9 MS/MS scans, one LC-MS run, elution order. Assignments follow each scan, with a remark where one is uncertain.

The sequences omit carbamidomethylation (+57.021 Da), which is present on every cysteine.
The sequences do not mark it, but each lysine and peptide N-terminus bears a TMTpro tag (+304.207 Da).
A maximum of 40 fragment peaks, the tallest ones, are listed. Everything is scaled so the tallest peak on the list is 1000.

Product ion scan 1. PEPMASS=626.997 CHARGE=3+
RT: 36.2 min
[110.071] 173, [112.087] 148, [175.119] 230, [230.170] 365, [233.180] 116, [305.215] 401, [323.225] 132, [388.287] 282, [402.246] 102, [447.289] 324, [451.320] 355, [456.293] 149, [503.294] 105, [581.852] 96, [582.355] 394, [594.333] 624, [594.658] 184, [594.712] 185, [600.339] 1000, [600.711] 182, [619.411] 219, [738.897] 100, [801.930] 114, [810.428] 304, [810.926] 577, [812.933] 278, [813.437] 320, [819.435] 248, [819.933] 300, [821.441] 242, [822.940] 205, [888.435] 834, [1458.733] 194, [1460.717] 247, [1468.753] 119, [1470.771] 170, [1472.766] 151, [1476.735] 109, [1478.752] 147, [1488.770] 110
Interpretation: SKS(+79.97)PCQTLGGR 80%; S(+79.97)KSPCQTLGGR 10%
From protein: TERF1-interacting nuclear factor 2 (TINF2, Q9BSI4)
Species: Homo sapiens
Ions assigned, taking the likeliest candidate: y8+ (888.435), precursor-H3PO4+++ (594.333), cleaved tag (305.215), b3-H3PO4++ (447.289), b7-NH3+ (1460.717), y1+ (175.119), immonium R-NH3 (112.087), y5+ (503.294), y4+ (402.246)

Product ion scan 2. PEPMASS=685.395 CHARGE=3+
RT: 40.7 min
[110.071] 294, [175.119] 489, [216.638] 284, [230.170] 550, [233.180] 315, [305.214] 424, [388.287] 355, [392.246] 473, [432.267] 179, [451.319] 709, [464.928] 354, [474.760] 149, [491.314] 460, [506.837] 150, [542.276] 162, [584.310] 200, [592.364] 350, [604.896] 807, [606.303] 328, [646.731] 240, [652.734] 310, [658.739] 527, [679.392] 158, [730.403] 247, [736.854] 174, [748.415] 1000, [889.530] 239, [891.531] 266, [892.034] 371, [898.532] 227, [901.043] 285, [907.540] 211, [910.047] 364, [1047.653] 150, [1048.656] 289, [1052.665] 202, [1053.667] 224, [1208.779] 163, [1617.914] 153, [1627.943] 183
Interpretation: SVTSS(+79.97)PVEKK 98%
Molecular formula: C69[13C]21H156N15[15N]6O29P
From protein: Meiosis regulator and mRNA stability factor 1 (MARF1, Q9Y4F3)
Species: Homo sapiens
Ions assigned: b5-H3PO4+ (748.415), y5++ (604.896), y1+ (451.319), b1+ (392.246), b2+ (491.314), cleaved tag (305.214), b3+ (592.364), precursor-H3PO4+++ (652.734), y5+ (1208.779), b4+ (679.392), y3++ (506.837)

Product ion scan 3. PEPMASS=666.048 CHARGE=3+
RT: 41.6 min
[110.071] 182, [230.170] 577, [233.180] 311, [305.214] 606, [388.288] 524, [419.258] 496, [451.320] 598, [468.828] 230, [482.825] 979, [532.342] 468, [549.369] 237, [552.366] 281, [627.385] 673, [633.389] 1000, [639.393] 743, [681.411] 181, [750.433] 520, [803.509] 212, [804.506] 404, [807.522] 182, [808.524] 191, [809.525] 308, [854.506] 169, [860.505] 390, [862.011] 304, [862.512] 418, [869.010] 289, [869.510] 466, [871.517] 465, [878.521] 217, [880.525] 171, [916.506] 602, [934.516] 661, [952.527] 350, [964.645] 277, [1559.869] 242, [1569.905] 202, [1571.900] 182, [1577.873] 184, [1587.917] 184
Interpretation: NLKPSS(+79.97)ETK 85%; NLKPS(+79.97)SETK 10%
Molecular formula: C66[13C]21H150N15[15N]6O28P
Ions assigned, taking the likeliest candidate: precursor-H3PO4+++ (633.389), b3++ (482.825), y6-H3PO4+ (934.516), cleaved tag (305.214), y1+ (451.320), y4-H3PO4+ (750.433), b1+ (419.258), b2+ (532.342), y2+ (552.366), b3+ (964.645), y8-H2O+ (1559.869), y8+ (1577.873), y3+ (681.411)

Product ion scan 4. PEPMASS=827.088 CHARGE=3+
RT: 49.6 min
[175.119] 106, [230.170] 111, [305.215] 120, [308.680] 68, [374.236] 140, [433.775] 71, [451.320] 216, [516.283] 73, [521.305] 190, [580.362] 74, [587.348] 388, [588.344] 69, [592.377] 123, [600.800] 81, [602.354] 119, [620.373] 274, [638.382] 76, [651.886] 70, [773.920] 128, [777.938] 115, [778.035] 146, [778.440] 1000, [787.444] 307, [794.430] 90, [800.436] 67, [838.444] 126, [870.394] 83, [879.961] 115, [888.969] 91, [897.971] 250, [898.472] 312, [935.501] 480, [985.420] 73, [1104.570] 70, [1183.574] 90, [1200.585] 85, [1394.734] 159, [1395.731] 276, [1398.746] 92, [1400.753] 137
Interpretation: AQT(+79.97)PPISSLPTSPSDEVGRR 60%
Ions assigned: b3-H3PO4+ (587.348), y17++ isotope (898.472), y17++ (897.971), cleaved tag (305.215), y1+ (175.119), y17-H2O++ (888.969), y11-NH3+ (1183.574), precursor-H3PO4+++ (794.430), y11+ (1200.585), y11++ (600.800), y5++ (308.680)

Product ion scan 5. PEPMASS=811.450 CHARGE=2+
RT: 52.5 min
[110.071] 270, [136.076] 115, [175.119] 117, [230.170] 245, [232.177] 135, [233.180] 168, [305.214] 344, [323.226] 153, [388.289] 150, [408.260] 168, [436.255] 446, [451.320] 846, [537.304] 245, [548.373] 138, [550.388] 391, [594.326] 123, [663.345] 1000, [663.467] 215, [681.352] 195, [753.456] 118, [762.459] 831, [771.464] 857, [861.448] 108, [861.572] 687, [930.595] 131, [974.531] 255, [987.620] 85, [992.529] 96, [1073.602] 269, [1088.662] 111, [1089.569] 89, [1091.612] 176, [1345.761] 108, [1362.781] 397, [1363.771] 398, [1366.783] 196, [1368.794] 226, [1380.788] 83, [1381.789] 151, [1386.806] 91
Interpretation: MTGS(+79.97)PTLVK 95%
Molecular formula: C56[13C]14H123N12[15N]4O22PS
From protein: Forkhead box protein P4 (FOXP4, Q8IVH2)
Species: Homo sapiens
Ions assigned: b4-H3PO4+ (663.345), y1+ (451.320), precursor-H3PO4++ (762.459), y5+ (861.572), b1+ (436.255), y2+ (550.388), cleaved tag (305.214), b8-H3PO4+ (1073.602), b7-H3PO4+ (974.531), b2+ (537.304), y3+ (663.467), a1+ (408.260), y6-H3PO4+ (930.595), b3+ (594.326), y8-H3PO4+ (1088.662), b6-H3PO4+ (861.448), y7-H3PO4+ (987.620)

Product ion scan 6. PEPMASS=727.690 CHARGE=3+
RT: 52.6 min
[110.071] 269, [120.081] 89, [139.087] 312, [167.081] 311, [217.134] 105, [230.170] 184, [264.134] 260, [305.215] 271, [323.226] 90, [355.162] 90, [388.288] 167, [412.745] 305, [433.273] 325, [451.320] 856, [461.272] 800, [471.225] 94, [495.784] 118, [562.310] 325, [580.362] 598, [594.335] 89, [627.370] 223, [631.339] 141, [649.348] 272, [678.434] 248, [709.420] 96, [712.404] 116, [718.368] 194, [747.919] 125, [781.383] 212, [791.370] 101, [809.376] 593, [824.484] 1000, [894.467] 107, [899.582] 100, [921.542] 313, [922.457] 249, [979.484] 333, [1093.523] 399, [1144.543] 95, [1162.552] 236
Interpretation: QESCLGNS(+79.97)PPFEK 99%
Molecular formula: C79[13C]14H148N19[15N]4O32PS
From protein: Poly(ADP-ribose) glycohydrolase (PARG, Q86W56)
Species: Homo sapiens
Ions assigned: y4+ (824.484), y1+ (451.320), y5++ (461.272), y2+ (580.362), b4+ (809.376), b7+ (1093.523), b6+ (979.484), b1+ (433.273), b2+ (562.310), y5+ (921.542), y4++ (412.745), b3+ (649.348), cleaved tag (305.215), b5+ (922.457), b8-H3PO4+ (1162.552), a4+ (781.383), b3-H2O+ (631.339), y6-H3PO4++ (495.784), a5+ (894.467), b4-H2O+ (791.370), y3-H2O+ (709.420), PPFE internal (471.225), immonium F (120.081)

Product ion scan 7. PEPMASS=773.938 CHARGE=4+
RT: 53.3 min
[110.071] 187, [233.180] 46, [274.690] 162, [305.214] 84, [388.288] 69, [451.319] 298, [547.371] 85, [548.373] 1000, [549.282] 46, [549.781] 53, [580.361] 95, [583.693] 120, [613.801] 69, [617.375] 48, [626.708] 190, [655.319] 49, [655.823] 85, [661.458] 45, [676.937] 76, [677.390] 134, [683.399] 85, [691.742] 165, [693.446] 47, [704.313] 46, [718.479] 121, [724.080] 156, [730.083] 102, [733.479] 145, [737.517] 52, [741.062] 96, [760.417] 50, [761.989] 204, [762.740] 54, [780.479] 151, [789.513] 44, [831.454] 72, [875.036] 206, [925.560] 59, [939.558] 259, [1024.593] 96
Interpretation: KPRPPPALGPEETS(+79.97)ASAGLPK 60%; KPRPPPALGPEET(+79.97)SASAGLPK 25%; KPRPPPALGPEETSAS(+79.97)AGLPK 15%
From protein: Protein SET (SET, Q01105)
Species: Homo sapiens
Ions assigned, taking the likeliest candidate: y2+ (548.373), y1+ (451.319), b12++ (939.558), b11++ (875.036), b9++ (761.989), b12+++ (626.708), y2++ (274.690), b8++ (733.479), y4+ (718.479), b11+++ (583.693), b14-H3PO4++ (1024.593), cleaved tag (305.214), b7++ (676.937), y8-NH3++ isotope (549.781), b1+ (737.517), y8-NH3++ (549.282), y3+ (661.458), y5+ (789.513)

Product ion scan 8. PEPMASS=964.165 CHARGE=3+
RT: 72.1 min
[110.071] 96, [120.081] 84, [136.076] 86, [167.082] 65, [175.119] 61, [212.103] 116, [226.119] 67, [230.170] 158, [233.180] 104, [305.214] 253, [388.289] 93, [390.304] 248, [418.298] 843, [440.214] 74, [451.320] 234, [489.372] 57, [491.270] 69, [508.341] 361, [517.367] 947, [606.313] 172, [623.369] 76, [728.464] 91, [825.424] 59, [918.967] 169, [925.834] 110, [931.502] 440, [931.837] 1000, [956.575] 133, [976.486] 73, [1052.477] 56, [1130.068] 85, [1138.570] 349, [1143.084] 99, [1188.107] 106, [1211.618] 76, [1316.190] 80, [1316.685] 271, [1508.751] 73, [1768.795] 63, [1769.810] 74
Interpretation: IVPNIDAGSIIS(+79.97)DTERSDDGK 55%; IVPNIDAGS(+79.97)IISDTERSDDGK 45%
From protein: Neurobeachin (NBEA, Q8NFP9)
Species: Homo sapiens
Ions assigned, taking the likeliest candidate: precursor-H3PO4+++ isotope (931.837), b2+ (517.367), b1+ (418.298), precursor-H3PO4+++ (931.502), y2+ (508.341), y19-H3PO4++ (1138.570), cleaved tag (305.214), a1+ (390.304), y1+ (451.320), y8++ (606.313), y15-H3PO4++ (918.967), b6+ (956.575), PN internal (212.103), y20-H3PO4++ (1188.107), b19-H3PO4++ (1143.084), b4+ (728.464), y8+ (1211.618), y3+ (623.369), PNID internal (440.214), y16-H3PO4++ (976.486), y11-H3PO4+ (1508.751), y6++ (491.270), y5+ (825.424), a2+ (489.372)

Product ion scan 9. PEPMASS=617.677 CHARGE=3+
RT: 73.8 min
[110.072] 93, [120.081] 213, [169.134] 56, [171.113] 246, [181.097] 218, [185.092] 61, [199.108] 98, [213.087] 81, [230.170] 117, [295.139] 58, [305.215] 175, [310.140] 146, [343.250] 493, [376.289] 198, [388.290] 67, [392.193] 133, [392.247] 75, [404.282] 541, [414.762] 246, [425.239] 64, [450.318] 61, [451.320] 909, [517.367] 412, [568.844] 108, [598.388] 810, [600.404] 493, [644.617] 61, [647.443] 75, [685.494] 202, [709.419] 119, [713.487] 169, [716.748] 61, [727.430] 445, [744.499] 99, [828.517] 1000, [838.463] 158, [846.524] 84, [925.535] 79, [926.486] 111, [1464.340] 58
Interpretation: VLT(+79.97)IDPTEFK 99%
Molecular formula: C70[13C]14H138N13[15N]4O26P
From protein: Coatomer subunit alpha (COPA, P53621)
Species: Homo sapiens
Ions assigned: b5-H3PO4+ (828.517), y1+ (451.320), y2+ (598.388), b1+ (404.282), b3-H3PO4+ (600.404), y3+ (727.430), b2+ (517.367), PT-CO internal (171.113), PT-H2O internal (181.097), immonium F (120.081), a1+ (376.289), cleaved tag (305.215), b4-H3PO4+ (713.487), y3-H2O+ (709.419), b5+ (926.486), PT internal (199.108), DP internal (213.087), y5+ (925.535), DP-CO internal (185.092)

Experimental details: The specimen is from Homo sapiens. The sample: strain: HEC-50B; material: cells; time: 12 days culture; extract: phosphopeptides (Fe-NTA enrichment); mixed conditions: wild type and MAPK14 knockout, 2D monolayer and 3D spheroid; fraction: 1. Enzymatic digestion was performed using trypsin. Setup: Orbitrap Exploris 480, HCD.